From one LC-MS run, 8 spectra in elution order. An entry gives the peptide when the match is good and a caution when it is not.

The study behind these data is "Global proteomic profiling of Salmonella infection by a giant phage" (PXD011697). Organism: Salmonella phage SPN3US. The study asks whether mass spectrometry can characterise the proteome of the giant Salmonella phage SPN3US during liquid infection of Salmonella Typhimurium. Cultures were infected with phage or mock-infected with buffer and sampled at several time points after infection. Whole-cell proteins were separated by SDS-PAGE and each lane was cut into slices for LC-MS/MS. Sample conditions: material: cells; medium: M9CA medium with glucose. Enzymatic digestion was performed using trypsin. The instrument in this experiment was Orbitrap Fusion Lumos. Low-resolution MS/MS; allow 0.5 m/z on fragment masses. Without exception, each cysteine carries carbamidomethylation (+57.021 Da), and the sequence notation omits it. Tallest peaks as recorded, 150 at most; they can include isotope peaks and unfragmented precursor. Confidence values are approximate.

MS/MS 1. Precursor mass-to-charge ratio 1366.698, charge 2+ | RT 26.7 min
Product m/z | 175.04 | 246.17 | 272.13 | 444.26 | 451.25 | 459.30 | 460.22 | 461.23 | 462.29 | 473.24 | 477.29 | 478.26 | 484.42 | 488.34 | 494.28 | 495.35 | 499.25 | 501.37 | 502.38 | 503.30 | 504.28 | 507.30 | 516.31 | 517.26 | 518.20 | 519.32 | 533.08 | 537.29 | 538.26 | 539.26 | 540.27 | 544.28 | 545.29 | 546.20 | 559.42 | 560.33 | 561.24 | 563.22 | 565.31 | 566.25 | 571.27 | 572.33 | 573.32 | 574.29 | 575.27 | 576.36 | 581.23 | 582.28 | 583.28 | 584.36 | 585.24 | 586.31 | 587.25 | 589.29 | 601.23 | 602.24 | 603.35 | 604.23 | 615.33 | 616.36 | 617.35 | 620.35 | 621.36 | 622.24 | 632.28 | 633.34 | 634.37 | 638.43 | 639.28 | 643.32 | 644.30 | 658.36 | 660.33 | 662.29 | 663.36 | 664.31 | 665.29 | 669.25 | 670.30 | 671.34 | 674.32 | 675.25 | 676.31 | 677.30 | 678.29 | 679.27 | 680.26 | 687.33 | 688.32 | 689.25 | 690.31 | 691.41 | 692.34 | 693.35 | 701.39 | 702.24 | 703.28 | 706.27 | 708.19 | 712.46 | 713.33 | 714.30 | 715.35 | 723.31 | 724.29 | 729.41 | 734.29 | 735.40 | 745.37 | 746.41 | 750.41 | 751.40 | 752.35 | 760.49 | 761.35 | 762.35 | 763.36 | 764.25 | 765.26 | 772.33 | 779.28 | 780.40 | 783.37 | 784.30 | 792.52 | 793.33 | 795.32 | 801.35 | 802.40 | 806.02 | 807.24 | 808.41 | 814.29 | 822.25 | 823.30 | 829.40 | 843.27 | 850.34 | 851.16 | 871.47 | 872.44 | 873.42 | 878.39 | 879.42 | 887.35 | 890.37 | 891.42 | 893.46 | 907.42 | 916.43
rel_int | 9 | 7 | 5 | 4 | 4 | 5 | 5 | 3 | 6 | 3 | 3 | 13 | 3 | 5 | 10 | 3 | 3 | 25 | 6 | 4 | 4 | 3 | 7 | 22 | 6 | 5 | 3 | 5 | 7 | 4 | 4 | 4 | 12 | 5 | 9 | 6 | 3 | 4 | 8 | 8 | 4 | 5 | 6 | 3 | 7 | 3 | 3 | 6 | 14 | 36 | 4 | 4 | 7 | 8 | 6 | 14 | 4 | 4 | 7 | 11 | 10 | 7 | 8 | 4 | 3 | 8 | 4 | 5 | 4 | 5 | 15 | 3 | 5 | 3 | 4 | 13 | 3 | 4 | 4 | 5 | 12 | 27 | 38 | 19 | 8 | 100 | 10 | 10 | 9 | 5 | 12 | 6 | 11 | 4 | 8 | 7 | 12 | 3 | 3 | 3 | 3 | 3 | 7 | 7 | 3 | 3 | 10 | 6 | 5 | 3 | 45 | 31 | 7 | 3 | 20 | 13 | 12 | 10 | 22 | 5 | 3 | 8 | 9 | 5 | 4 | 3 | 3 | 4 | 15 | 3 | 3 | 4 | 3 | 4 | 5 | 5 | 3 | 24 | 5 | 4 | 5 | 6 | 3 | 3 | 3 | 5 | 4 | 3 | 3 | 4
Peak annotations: -
ID: unassigned

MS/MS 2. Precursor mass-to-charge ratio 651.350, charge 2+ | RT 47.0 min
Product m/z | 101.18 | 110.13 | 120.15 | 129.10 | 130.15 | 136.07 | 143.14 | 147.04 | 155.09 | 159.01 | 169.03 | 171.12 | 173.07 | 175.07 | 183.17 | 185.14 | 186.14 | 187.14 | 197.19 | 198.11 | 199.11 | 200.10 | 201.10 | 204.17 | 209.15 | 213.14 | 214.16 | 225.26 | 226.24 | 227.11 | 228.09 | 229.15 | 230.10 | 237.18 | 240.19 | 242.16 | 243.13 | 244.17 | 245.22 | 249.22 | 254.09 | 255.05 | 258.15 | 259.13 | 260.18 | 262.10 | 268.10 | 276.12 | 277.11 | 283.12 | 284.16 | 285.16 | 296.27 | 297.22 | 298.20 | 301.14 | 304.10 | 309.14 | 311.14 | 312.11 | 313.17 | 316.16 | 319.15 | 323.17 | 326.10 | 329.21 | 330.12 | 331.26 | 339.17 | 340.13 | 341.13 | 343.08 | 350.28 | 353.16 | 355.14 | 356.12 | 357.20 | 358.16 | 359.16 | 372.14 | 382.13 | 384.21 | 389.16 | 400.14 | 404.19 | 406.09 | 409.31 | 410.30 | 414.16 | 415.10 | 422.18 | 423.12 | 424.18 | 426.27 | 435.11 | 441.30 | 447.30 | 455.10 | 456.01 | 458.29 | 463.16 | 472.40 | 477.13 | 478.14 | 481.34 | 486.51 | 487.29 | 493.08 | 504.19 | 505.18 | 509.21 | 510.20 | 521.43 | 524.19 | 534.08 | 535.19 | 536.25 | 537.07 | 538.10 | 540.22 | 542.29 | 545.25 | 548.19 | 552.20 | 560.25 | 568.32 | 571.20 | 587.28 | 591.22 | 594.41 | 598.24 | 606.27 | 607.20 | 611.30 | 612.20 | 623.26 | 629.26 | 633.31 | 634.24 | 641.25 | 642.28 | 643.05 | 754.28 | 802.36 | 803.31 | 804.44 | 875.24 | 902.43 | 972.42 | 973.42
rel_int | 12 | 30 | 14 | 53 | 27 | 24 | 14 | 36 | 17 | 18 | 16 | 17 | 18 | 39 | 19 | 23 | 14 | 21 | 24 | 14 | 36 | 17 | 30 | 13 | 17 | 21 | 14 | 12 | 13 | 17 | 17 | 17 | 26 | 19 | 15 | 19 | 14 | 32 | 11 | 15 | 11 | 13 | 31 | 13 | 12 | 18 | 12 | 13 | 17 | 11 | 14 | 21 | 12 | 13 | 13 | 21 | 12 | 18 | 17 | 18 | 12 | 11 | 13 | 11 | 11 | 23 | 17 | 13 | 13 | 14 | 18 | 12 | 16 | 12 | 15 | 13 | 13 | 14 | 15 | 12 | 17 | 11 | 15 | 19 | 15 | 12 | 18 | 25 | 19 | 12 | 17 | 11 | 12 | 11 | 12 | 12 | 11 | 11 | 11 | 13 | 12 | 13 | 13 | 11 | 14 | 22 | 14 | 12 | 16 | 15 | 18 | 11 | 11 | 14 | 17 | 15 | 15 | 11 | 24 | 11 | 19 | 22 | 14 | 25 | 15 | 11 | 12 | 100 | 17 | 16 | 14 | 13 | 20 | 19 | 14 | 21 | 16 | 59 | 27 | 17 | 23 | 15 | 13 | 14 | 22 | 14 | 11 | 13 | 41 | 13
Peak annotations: -
ID: no reliable match

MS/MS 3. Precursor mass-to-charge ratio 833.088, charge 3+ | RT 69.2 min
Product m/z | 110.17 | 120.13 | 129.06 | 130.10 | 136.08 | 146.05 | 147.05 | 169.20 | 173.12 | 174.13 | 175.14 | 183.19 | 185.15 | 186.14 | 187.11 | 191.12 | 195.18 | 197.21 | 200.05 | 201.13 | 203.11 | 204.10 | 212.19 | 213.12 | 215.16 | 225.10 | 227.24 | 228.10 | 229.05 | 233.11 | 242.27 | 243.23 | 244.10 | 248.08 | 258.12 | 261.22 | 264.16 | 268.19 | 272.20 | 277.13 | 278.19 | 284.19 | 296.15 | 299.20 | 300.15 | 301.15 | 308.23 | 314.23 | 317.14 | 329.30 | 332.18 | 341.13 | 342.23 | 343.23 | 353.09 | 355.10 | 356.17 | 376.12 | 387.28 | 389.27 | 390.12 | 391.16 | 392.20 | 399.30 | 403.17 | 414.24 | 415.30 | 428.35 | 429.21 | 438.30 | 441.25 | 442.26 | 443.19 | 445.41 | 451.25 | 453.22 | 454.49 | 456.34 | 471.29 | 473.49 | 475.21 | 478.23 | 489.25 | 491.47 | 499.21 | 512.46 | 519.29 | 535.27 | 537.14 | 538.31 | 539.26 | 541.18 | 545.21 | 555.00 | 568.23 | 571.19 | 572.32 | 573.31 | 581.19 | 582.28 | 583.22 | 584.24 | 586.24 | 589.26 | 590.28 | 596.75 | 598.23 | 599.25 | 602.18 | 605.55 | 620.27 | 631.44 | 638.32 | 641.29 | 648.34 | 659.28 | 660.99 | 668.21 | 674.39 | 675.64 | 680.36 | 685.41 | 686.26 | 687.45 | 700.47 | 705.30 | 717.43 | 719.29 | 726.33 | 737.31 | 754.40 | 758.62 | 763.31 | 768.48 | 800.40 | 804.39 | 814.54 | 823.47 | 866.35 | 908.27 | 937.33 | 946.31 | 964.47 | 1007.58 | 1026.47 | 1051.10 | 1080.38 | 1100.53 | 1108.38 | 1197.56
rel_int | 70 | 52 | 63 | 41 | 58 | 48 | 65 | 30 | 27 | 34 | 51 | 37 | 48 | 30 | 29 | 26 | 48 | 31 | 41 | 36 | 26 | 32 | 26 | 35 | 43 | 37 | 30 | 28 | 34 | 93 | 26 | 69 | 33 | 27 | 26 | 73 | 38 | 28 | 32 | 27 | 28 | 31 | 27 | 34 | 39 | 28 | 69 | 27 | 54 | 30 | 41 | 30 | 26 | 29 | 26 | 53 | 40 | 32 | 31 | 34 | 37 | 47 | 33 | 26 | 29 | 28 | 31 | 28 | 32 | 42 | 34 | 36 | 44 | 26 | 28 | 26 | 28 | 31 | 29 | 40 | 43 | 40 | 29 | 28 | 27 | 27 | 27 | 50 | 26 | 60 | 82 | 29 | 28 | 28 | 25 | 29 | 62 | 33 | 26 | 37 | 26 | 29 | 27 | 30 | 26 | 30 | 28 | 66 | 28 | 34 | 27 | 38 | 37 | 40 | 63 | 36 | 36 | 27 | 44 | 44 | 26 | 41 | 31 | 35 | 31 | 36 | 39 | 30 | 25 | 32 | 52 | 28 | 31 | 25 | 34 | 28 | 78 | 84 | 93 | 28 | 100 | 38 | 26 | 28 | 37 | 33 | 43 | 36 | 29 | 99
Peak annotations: -
ID: no reliable match

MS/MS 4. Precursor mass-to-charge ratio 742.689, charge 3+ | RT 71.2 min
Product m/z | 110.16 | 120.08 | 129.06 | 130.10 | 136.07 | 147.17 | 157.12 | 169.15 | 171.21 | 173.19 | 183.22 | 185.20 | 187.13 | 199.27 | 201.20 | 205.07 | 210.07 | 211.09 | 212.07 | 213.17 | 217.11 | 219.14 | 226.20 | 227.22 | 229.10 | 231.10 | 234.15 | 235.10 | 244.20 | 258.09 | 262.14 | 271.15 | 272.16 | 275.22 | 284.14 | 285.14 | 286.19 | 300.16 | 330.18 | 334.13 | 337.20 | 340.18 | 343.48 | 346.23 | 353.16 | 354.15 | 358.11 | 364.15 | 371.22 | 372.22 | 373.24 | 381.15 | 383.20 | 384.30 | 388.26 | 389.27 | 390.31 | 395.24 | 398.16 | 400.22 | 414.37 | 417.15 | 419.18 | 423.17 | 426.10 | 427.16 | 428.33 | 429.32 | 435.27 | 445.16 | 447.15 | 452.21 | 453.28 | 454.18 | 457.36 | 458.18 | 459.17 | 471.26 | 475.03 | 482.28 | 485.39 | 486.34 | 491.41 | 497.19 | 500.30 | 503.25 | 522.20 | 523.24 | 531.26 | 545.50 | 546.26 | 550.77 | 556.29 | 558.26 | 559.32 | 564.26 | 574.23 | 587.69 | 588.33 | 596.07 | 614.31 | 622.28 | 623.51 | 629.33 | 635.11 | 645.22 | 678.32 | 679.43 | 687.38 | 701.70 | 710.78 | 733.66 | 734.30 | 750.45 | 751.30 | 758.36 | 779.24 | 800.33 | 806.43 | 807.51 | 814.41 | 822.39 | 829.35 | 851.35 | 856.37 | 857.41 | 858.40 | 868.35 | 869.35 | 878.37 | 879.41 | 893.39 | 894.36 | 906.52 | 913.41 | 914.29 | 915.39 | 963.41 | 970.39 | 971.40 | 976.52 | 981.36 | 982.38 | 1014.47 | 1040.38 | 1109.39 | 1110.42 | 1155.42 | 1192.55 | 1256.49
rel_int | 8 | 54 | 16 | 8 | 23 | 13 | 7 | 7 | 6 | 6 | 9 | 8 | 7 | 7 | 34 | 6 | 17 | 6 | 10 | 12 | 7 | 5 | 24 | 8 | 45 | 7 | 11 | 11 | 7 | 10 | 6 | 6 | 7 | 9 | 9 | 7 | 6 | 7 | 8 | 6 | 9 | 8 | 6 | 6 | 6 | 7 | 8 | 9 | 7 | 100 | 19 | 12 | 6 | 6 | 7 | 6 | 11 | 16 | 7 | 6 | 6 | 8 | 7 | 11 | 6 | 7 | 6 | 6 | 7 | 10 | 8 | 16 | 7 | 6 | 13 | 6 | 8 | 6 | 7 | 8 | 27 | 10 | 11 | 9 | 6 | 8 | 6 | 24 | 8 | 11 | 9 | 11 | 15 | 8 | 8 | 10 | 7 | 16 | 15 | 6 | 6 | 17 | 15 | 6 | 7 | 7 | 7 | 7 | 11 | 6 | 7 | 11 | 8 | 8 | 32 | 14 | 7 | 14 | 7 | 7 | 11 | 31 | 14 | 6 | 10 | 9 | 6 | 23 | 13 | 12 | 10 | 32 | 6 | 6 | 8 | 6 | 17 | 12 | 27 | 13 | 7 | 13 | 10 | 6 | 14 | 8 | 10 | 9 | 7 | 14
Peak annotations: 147.17 (y1), 381.15 (y3), 452.21 (y4), 523.24 (y5), 976.52 (y9), 231.10 (b2), 1040.38 (b19 2+), 129.06 (y1-H2O), 364.15 (y3-NH3), 751.30 (y14-H2O 2+), 213.17 (b2-H2O), 136.07 (Imm-Y)
ID: MVEEM[Oxidation]AKGENDPLSRAAAYK 0.30

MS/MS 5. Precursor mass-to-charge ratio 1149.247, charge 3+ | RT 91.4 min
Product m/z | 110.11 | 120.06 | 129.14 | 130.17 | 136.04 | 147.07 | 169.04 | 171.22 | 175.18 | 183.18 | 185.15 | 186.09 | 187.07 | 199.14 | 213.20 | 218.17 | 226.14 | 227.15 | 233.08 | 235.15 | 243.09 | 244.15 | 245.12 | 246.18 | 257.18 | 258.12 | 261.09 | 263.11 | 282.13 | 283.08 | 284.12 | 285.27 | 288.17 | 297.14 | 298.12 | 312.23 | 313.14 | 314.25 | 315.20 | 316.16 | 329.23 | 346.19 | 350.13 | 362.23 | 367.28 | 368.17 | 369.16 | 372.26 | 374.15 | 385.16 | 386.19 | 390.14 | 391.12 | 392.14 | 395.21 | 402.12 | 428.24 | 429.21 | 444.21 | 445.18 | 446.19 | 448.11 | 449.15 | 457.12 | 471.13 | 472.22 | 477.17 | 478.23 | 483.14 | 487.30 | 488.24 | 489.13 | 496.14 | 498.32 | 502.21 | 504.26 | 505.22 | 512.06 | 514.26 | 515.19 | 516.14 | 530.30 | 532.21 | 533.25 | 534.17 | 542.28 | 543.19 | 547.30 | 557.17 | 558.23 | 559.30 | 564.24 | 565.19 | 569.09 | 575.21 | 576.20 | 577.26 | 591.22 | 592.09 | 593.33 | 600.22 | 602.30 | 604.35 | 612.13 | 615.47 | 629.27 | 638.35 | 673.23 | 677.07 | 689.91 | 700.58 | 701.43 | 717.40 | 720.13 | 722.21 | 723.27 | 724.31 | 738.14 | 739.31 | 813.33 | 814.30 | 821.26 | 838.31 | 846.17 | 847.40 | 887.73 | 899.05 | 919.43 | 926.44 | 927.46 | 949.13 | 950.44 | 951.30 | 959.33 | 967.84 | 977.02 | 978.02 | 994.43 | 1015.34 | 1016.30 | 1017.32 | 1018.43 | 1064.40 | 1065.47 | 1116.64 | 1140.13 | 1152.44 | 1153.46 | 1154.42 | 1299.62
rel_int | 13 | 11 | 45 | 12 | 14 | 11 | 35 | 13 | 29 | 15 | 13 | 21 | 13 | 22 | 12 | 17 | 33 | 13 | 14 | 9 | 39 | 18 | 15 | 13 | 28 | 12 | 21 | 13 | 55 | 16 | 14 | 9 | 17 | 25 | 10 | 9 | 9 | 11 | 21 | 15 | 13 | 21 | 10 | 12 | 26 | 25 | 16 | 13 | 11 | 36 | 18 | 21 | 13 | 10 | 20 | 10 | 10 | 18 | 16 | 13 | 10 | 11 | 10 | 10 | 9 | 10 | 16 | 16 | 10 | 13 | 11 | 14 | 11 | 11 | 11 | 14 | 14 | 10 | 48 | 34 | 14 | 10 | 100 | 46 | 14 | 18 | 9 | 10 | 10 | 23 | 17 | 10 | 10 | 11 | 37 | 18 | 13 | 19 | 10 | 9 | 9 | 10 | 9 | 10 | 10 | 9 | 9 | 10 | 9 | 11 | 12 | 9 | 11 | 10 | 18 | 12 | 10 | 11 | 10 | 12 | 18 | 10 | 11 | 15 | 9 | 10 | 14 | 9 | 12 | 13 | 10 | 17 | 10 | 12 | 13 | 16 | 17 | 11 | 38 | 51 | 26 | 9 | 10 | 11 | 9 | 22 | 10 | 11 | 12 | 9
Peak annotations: -
ID: no confident match

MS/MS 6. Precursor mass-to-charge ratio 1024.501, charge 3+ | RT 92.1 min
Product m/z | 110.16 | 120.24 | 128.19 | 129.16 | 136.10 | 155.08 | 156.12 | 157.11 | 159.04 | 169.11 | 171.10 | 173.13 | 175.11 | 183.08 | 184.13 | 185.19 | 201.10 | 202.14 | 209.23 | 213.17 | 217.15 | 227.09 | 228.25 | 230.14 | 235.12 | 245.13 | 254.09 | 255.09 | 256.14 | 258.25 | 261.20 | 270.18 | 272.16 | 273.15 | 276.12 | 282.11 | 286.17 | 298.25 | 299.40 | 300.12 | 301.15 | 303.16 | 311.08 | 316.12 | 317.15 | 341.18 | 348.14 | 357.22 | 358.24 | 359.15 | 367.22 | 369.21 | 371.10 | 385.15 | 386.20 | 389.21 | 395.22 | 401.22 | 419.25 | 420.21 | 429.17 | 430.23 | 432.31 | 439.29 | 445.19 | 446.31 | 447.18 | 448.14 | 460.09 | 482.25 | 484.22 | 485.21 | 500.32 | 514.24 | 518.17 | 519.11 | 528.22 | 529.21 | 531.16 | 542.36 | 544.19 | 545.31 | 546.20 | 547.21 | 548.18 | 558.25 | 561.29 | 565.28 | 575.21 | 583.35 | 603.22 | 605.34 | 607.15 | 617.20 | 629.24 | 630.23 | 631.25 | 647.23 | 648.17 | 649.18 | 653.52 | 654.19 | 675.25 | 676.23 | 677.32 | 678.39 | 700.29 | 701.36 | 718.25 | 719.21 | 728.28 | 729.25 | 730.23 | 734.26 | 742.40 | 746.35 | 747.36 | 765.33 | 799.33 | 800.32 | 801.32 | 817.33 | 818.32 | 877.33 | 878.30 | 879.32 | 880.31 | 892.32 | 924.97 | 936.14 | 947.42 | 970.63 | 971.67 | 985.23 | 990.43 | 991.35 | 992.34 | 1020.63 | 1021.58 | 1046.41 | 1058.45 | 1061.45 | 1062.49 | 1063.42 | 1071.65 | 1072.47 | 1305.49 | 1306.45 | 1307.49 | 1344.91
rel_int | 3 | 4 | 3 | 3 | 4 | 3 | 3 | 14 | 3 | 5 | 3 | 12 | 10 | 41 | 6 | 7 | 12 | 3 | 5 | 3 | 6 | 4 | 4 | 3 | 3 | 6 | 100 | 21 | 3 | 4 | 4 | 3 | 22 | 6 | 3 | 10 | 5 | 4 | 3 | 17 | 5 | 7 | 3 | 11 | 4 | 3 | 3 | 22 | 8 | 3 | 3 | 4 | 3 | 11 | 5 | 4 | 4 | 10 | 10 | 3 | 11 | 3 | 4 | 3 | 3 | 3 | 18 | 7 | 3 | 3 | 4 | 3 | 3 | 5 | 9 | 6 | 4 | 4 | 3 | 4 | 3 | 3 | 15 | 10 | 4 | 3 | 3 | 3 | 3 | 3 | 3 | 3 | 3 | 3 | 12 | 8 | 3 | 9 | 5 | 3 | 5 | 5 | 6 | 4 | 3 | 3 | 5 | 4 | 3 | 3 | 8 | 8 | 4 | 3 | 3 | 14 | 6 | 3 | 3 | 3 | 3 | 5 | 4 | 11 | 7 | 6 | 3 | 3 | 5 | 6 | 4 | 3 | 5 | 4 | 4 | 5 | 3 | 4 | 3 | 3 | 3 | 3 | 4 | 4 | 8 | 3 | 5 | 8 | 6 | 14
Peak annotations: -
ID: none found

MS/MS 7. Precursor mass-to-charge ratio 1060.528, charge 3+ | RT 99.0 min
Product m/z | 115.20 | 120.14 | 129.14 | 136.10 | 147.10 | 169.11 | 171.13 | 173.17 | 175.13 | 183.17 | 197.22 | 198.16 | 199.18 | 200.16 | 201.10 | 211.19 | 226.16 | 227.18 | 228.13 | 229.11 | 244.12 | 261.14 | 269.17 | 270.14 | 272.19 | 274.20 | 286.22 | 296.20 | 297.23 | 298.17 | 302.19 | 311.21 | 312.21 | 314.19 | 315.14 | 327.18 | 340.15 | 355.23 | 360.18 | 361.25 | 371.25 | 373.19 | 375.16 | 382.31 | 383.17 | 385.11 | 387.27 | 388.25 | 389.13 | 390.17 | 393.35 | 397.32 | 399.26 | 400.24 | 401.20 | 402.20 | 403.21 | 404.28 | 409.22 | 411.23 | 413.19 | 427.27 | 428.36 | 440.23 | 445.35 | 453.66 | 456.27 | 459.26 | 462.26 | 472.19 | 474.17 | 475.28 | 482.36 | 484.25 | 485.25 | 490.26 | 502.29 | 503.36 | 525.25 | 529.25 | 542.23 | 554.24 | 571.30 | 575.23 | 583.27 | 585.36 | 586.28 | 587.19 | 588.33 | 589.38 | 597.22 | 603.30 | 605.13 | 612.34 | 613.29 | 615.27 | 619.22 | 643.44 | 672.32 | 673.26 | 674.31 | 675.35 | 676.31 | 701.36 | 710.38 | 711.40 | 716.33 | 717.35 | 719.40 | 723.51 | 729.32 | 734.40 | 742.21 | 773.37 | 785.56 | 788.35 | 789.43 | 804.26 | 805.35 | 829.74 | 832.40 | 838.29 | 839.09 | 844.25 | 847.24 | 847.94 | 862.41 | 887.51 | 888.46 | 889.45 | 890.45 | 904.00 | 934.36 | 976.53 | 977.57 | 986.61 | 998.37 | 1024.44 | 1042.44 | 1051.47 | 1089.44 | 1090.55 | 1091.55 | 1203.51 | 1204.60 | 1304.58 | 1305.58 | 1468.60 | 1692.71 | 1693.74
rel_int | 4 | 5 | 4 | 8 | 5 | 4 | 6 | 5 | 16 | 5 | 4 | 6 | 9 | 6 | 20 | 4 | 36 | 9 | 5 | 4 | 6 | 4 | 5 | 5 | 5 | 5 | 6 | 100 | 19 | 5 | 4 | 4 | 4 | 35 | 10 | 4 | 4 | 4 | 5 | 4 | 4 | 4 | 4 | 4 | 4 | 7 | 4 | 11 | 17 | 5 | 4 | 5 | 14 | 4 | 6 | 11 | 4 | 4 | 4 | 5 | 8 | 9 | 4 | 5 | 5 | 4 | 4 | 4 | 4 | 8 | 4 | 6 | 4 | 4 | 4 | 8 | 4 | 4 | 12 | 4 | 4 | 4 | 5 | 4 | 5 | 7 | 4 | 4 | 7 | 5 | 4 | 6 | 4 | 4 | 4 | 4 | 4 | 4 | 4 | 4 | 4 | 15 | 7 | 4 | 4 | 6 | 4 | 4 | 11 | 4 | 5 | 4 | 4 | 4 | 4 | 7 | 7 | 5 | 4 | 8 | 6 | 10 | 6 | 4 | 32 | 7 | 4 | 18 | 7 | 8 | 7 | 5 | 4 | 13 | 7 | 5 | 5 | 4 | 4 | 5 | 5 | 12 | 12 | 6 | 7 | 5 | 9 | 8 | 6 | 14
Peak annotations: -
ID: no confident match

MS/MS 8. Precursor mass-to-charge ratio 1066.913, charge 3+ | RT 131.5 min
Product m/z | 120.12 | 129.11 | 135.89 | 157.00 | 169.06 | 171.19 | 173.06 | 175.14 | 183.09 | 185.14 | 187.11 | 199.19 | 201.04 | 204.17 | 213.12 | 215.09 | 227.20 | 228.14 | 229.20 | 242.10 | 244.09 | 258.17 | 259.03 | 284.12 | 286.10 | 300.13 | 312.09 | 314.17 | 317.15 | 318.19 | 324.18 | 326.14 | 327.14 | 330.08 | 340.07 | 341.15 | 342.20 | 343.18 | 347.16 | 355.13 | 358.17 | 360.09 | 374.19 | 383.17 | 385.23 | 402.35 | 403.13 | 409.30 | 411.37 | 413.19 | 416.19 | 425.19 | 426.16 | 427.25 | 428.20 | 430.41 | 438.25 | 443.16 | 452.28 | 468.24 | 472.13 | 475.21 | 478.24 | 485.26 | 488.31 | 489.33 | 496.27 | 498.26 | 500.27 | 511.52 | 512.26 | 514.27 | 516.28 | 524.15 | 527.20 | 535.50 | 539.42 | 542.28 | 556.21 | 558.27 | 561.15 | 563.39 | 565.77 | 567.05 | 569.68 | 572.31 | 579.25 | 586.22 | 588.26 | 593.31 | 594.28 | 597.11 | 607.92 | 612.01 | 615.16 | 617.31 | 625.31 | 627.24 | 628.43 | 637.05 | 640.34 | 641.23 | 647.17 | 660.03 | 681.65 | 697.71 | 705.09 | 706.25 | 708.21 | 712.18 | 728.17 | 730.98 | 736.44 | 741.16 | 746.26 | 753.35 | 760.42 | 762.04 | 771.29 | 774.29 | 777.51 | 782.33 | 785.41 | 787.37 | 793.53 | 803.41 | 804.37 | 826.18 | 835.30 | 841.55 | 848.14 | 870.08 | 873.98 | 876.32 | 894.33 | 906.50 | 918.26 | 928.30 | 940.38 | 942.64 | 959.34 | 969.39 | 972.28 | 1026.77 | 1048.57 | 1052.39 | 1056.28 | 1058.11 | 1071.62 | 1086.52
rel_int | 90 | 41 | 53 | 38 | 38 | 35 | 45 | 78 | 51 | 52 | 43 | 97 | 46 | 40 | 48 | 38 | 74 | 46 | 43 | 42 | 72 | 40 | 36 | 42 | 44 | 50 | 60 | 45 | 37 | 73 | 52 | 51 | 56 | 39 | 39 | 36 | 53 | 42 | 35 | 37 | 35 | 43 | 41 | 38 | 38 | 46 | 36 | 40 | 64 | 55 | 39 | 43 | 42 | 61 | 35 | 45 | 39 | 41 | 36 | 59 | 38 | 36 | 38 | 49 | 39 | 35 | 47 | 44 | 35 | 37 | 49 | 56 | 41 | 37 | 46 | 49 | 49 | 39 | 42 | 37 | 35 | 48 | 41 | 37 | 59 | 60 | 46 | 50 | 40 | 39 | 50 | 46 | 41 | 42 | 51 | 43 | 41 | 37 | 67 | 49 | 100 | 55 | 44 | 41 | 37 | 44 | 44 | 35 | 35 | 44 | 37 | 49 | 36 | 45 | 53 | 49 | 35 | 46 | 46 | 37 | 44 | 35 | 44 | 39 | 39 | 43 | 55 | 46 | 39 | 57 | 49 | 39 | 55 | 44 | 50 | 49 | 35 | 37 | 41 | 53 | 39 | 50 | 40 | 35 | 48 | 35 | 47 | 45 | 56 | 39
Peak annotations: -
ID: unassigned